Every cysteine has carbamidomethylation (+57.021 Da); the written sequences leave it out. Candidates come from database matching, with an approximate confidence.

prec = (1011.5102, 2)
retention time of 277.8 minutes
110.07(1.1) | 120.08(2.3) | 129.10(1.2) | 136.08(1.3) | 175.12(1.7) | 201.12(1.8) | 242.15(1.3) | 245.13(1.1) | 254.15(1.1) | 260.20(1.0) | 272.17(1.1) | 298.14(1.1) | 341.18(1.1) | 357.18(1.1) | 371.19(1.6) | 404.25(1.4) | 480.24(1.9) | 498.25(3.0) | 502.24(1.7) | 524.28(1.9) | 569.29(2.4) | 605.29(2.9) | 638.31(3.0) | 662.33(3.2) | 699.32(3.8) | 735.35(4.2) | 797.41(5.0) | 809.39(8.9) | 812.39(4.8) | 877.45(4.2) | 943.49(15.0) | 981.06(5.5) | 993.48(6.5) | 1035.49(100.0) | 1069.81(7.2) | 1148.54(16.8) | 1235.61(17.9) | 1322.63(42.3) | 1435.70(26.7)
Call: ASLDSLLSSLPEFGGSASQR
ID confidence: 0.90
Also possible: none
Modifications: none
Formula: C86H140N24O32
Calculated monoisotopic mass: 2021.0065 Da
Matched intensity: 58%
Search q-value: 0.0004
Precursor neutral mass: 2021.006 Da
Ion assignments:
ion	m/z
y10	1035.49
y13	1322.63
y12	1235.61
y8	809.39
y7	662.33
b6-H2O	569.29
immonium F	120.08
int(SL)	201.12
y1	175.12
b3-H2O	254.15

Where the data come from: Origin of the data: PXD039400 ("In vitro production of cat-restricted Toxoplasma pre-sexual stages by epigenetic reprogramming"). Organisms in this study: Homo sapiens and Toxoplasma gondii RH. Recorded for this sample: strain: RH AP2XII-1 mAID / AP2XI-2 mAID; material: infected human foreskin fibroblast cells; genotype: AP2XII-1 and AP2XI-2 conditional double knockdown (auxin-inducible degron); treatment: indole-3-acetic acid (AP2 depletion); time: 48 h; medium: DMEM with 10% fetal bovine serum. Protease for the digest: trypsin. Spectra were acquired on Q Exactive HF.